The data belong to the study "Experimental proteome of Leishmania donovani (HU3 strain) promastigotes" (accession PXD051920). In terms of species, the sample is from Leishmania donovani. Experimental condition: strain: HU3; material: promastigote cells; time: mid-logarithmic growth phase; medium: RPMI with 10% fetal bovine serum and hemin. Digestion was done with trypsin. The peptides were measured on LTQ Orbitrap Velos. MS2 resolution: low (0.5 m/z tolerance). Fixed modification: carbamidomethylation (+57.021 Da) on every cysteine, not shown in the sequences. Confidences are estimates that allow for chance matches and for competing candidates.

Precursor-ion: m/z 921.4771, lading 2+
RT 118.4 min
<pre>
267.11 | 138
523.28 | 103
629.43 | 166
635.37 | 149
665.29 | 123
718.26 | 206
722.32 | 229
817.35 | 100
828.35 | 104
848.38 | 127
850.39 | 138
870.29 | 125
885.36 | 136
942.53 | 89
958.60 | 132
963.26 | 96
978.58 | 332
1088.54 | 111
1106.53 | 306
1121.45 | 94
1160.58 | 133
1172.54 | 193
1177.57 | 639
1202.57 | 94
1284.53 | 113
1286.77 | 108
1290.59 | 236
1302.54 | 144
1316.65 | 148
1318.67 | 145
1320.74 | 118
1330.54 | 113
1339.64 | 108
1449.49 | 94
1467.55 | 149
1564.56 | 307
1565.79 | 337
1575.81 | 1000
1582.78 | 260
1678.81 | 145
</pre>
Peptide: EHPSTLAQQQSLFDIK - almost certain, 99%
Chemical formula: C81H128N22O27
Theoretical neutral mass: 1840.9319 Da
Precursor mass error: +4.2 ppm
Explained intensity: 60%
Bonds covered: 11 of 15
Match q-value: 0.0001
Protein's organism: Leishmania donovani
Precursor neutral mass: 1840.940 Da
Peak labels:
<pre>
267.11 | 138 "b2"
523.28 | 103 "n/a"
629.43 | 166 "n/a"
635.37 | 149 "y5"
665.29 | 123 "b6"
718.26 | 206 "b7-H2O"
722.32 | 229 "y6"
817.35 | 100 "n/a"
828.35 | 104 "n/a"
848.38 | 127 "n/a"
850.39 | 138 "y7"
870.29 | 125 "n/a"
885.36 | 136 "n/a"
942.53 | 89 "n/a"
958.60 | 132 "n/a"
963.26 | 96 "n/a"
978.58 | 332 "y8"
1088.54 | 111 "y9-H2O"
1106.53 | 306 "y9"
1121.45 | 94 "n/a"
1160.58 | 133 "y10-NH3"
1172.54 | 193 "n/a"
1177.57 | 639 "y10"
1202.57 | 94 "n/a"
1284.53 | 113 "n/a"
1286.77 | 108 "n/a"
1290.59 | 236 "y11"
1302.54 | 144 "b12-H2O"
1316.65 | 148 "n/a"
1318.67 | 145 "n/a"
1320.74 | 118 "b12"
1330.54 | 113 "n/a"
1339.64 | 108 "n/a"
1449.49 | 94 "n/a"
1467.55 | 149 "b13"
1564.56 | 307 "n/a"
1565.79 | 337 "n/a"
1575.81 | 1000 "y14"
1582.78 | 260 "b14"
1678.81 | 145 "b15-NH3"
</pre>